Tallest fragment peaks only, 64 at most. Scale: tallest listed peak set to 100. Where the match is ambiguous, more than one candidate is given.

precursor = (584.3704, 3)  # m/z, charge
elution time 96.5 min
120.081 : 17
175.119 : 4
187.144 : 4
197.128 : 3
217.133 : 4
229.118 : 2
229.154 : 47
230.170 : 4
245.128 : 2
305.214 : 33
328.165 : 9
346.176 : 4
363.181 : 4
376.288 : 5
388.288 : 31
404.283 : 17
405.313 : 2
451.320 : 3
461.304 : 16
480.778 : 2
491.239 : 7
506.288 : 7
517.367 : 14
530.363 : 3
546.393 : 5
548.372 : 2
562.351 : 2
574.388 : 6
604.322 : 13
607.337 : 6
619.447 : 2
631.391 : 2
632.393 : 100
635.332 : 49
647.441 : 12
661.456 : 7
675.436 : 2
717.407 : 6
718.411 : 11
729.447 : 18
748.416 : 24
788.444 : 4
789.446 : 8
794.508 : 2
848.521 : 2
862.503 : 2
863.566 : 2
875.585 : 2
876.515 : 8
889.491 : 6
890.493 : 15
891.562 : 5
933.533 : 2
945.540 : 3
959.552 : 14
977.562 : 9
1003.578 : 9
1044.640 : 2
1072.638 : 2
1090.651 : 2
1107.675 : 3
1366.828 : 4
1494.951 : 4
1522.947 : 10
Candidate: (+304.21)-VLDPFTIK(+304.21)PL
How sure: confident
Mods: a TMTpro tag on the N-terminus and a TMTpro tag on K8 | Calculated mass: 1750.0890 Da | Error: +0.2 ppm | Share of listed intensity explained: 57% | Backbone bonds with an ion: 8 of 9 | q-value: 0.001 | Observed mass: 1750.089 Da | Peptide ends: one end was not made by the enzyme
Labelled peaks: 632.393 b3, 229.154 y2, 305.214 cleaved tag, 729.447 b4, 120.081 imm. F, 404.283 b1, 959.552 b6-H2O, 517.367 b2, 647.441 internal TIK(+304.21), 1522.947 b8, 977.562 b6, 328.165 internal PFT-H2O, 876.515 b5, 661.456 y3, 891.562 internal PFTIK(+304.21), 376.288 a1, 546.393 internal IK(+304.21), 217.133 internal PF-CO, 346.176 internal PFT, 1494.951 a8, 530.363 internal K(+304.21)P, 245.128 internal PF, 229.118 internal LD, 848.521 a5, 1072.638 b7-H2O, 875.585 y5, 1090.651 b7, 794.508 internal FTIK(+304.21)

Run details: Organism of origin: Rattus norvegicus. Sample conditions: material: hippocampus; time: young adult (8 weeks old at start); tmt mix: ethanol gavage and water gavage rats; fraction: 18. Proteins were digested with trypsin. The experiment used Q Exactive HF as its mass spectrometer.